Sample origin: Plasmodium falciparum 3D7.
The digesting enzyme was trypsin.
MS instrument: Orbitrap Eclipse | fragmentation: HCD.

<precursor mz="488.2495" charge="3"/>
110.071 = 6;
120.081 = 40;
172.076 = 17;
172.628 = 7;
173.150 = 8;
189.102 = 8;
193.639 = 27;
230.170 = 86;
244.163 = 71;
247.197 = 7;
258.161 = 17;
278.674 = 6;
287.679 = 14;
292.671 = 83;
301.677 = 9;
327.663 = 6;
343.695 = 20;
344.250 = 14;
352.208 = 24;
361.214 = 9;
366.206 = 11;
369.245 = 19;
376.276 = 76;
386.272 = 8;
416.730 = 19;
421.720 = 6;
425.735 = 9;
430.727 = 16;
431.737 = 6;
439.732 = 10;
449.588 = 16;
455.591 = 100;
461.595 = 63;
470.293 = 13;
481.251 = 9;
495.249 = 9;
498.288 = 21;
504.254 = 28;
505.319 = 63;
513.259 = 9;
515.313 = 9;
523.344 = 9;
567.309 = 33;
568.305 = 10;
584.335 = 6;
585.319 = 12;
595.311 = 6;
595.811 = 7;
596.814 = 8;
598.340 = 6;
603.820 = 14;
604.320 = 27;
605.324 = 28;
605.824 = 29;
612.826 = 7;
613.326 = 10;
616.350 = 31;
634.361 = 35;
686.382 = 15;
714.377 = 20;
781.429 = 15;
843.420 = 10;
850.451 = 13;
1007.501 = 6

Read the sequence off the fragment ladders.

With a charge of 3+, the precursor at m/z 488.2495 amounts to 1461.727 Da as a neutral molecule.

Stepping through the y ions from the C-terminus, beginning from water plus a proton (19.018):
y1 376.276: +357.258 = K(+229.16)
y2 505.319: +129.043 = E
y3 634.361: +129.042 = E
y4 781.429: +147.068 = F
From the last y ion to the intact peptide (MH+): 681.30 = a gap (residues unknown)

b ions in order from the N-terminus, measured from a proton (1.007):
b1 386.272: +385.265 = R with the terminal +229.16
b2 515.313: +129.041 = E

Joining the ladders at b 515.313 and y 781.429: 167.00 = S(+79.97)

The assignment is [TMT6plex]-RES[Phospho]FEEK[TMT6plex], and calculation gives its mass as 1461.727 Da.

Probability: 0.99
Annotated peaks:
120.081,immonium F
193.639,b1++
230.170,cleaved tag
258.161,b2++
292.671,b3-H3PO4++
366.206,b4-H3PO4++
376.276,y1+
386.272,b1+
430.727,b5-H3PO4++
455.591,precursor-H3PO4+++
495.249,b6-H3PO4++
498.288,b2-NH3+
505.319,y2+
515.313,b2+
584.335,b3-H3PO4+
616.350,y3-H2O+
634.361,y3+
781.429,y4+
850.451,y5-H3PO4+